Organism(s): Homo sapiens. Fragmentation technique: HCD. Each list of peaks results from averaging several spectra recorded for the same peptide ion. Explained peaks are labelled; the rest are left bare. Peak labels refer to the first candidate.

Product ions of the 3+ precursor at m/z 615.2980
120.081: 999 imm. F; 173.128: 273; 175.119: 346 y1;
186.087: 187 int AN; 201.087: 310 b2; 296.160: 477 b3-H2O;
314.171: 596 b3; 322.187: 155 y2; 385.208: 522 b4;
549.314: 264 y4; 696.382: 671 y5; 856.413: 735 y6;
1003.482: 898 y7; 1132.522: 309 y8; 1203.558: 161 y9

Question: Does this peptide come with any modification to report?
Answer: Yes, record acetylation on the N-terminus and carbamidomethylation on C11.

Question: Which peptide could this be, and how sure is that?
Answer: (ac)-ASLAAANAEFC(cam)FNLFR
ID confidence: confident

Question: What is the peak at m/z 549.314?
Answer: The peak at m/z 549.314 is y4: the last 4 residues (NLFR), charge 1+.